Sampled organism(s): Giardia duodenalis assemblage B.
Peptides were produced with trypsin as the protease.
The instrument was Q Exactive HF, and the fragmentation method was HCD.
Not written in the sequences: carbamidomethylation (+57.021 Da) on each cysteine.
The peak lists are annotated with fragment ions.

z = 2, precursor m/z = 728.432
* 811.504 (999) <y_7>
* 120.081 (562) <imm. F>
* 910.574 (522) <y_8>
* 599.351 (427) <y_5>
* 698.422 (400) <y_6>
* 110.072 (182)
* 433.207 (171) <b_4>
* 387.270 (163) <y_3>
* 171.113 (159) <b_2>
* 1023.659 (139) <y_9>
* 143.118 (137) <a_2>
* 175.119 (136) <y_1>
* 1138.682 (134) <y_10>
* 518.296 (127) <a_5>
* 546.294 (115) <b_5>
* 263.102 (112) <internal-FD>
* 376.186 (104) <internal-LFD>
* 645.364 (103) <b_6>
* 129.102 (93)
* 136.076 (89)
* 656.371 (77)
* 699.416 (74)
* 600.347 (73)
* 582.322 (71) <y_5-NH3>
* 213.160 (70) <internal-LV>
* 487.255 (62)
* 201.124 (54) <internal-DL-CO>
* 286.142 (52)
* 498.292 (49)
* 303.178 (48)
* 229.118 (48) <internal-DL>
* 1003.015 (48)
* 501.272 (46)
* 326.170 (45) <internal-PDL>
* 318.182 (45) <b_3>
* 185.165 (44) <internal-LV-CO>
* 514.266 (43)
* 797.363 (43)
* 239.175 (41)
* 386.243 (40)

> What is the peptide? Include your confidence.
GLFDLVIVPDLVR (0.99)

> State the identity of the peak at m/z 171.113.
The ion at m/z 171.113 is b_2, corresponding to the first 2 residues (GL), charge 1+.

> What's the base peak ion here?
m/z 811.504 = y_7; the last 7 residues (IVPDLVR), charge 1+.

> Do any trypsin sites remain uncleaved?
No.

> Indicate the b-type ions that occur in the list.
b2, b3, b4, b5 and b6.